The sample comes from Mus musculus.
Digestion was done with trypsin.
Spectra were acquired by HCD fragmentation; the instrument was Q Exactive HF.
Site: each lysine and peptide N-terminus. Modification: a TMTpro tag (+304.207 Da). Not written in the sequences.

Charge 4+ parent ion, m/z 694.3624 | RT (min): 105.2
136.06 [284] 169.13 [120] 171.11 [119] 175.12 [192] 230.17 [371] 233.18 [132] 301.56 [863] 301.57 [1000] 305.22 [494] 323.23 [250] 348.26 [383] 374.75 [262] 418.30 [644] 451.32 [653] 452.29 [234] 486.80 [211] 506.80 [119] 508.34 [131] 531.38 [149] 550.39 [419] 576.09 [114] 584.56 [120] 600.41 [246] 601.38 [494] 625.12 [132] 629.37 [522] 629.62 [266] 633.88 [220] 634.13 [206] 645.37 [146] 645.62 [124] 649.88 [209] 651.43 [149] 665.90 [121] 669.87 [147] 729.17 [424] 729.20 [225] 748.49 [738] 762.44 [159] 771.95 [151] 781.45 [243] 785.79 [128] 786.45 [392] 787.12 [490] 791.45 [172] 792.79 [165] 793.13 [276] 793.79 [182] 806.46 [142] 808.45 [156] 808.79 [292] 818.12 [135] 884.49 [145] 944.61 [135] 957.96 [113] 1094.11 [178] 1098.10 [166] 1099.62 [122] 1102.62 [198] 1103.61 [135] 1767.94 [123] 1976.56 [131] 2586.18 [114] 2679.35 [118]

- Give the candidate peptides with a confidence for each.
  LLS(+79.97)FRS(+79.97)M(+15.99)EETRPVPTVK
ID confidence: very high

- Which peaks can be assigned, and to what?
  451.32 y1
550.39 y2
651.43 y3
748.49 y4
374.75 y4 2+
944.61 y6
601.38 y8 2+
665.90 y9 2+
418.30 b1
531.38 b2
600.41 b3-H3PO4
452.29 b5-H3PO4 2+
669.87 precursor-H3PO4 4+
305.22 tag ion

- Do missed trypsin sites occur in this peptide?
  Cleavage did not occur after R5; the total is 1.

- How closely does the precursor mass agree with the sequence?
  Calculation gives m/z 694.3607, hence an error of +2.5 ppm.